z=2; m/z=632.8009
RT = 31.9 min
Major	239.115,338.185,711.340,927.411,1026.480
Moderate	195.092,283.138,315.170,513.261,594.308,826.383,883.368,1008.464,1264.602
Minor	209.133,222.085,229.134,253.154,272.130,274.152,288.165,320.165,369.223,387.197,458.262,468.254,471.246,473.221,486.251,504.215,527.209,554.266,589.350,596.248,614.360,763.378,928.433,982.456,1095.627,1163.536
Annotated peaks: {"239.115": "b2", "320.165": "b3-H2O", "338.185": "b3", "554.266": "b5", "711.340": "y6", "826.383": "y7", "927.411": "y8", "1008.464": "y9-H2O", "1026.480": "y9", "1163.536": "y10"}
Candidates:
#1 THVTDYTNASR - 99%
Precursor error: +2.3 ppm | Share of listed intensity explained: 60% | Bond coverage: 5 of 10 | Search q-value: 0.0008 | Neutral mass: 1263.587 Da | Residues the ladder does not order: Y6-R11

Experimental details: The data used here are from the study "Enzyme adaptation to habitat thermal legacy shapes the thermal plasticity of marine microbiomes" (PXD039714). Conditions of this sample: organism: marine sediment microbial community; material: marine sediment proteome. The enzyme used for digestion was trypsin. Tandem mass spectra were obtained on TripleTOF 5600.